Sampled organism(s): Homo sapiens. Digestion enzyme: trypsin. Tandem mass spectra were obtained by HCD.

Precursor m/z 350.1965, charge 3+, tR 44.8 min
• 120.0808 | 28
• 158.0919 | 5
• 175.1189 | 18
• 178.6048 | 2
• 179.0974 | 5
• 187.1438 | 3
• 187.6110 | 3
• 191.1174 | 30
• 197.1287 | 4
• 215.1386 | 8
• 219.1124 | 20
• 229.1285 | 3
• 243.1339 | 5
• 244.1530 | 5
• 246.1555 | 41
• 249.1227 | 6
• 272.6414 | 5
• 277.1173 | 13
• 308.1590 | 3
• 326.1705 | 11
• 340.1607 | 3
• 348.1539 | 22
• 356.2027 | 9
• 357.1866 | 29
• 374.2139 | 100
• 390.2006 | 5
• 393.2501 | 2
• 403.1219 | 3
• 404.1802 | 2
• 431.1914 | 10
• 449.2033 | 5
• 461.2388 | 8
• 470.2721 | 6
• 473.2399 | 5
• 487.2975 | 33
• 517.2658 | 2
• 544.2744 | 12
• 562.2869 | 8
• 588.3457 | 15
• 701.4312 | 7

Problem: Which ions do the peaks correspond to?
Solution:
120.0808,immonium F
158.0919,y1-17
175.1189,y1
179.0974,y3-17^2
187.1438,int. LT-28
187.6110,y3^2
191.1174,a2
197.1287,int. LT-18
215.1386,int. LT
219.1124,b2
229.1285,y2-17
243.1339,int. EL
244.1530,y4^2
246.1555,y2
249.1227,int. FE-28
277.1173,int. FE
348.1539,b3
356.2027,y3-18
357.1866,y3-17
374.2139,y3
390.2006,int. FEL
461.2388,b4
470.2721,y4-17
487.2975,y4
544.2744,b5-18
562.2869,b5
588.3457,y5
701.4312,y6

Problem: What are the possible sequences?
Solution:
- AFELTLQAR (confidence 99%)

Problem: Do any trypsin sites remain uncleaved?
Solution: No site was missed.

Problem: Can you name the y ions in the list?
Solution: y1, y2, y3, y4, y5 and y6.

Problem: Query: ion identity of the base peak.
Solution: m/z 374.2139, ion y3, the last 3 residues (QAR), charge 1+.